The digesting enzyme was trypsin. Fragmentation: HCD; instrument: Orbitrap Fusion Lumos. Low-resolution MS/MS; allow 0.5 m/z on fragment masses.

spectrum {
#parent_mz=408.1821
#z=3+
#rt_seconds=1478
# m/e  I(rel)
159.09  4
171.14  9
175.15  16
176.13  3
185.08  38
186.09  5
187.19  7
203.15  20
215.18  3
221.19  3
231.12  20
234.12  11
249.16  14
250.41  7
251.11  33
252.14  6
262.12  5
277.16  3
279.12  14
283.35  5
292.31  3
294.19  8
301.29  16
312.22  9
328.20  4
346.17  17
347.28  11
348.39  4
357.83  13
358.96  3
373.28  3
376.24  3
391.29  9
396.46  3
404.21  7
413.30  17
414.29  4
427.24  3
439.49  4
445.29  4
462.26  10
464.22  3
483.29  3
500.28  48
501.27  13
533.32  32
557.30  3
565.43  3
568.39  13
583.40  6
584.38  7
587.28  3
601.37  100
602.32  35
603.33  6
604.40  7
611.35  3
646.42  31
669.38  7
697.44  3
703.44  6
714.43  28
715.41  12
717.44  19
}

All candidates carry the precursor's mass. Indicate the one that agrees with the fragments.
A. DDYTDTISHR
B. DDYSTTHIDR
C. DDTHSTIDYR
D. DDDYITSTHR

D, i.e. DDDYITSTHR.

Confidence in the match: 99%
Assignments: y_1+ = 175.15, y_2+ = 312.22, y_3+ = 413.30, y_4+ = 500.28, y_5+ = 601.37, y_5++ = 301.29, y_6+ = 714.43, y_6++ = 357.83, b_2+ = 231.12, b_3+ = 346.17, y_2-H2O+ = 294.19, y_4-NH3+ = 483.29, a_2+ = 203.15, y_3+ isotope = 414.29, y_4+ isotope = 501.27, y_5+ isotope = 602.32, y_6+ isotope = 715.41